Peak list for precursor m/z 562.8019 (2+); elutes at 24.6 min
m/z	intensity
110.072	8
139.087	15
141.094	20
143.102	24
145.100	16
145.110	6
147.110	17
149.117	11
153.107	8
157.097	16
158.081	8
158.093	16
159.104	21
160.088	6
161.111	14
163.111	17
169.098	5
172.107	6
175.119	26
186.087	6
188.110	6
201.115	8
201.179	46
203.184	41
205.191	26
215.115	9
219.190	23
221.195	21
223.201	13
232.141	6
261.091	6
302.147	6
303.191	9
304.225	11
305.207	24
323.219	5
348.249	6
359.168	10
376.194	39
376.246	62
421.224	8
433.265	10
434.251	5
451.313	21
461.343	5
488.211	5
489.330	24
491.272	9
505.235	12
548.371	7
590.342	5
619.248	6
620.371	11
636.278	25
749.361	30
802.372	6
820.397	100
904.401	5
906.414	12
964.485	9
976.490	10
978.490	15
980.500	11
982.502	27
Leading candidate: (itraq8)-AIMEGSGR (confidence 99%)
Modifications: an iTRAQ 8-plex tag on the N-terminus
Share of listed intensity explained: 29%
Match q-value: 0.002
Precursor neutral mass: 1123.589 Da
Residues whose order the peaks leave open: G5-S6
Marked peaks:
m/z 158.093: y1-NH3+
m/z 175.119: y1+
m/z 215.115: y2-NH3+
m/z 232.141: y2+
m/z 302.147: y3-NH3+
m/z 348.249: a1+
m/z 359.168: y4-NH3+
m/z 376.194: y4+
m/z 376.246: b1+
m/z 461.343: a2+
m/z 488.211: y5-NH3+
m/z 489.330: b2+
m/z 505.235: y5+
m/z 619.248: y6-NH3+
m/z 620.371: b3+
m/z 636.278: y6+
m/z 749.361: y7+

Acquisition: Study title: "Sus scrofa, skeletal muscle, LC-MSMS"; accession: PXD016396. Species of origin: Sus scrofa domesticus. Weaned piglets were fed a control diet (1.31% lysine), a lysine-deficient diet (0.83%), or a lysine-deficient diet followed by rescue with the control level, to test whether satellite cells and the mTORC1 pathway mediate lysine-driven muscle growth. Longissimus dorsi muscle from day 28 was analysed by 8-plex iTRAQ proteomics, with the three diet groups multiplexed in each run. enzyme=trypsin. MS instrument: Orbitrap Fusion | fragmentation: HCD.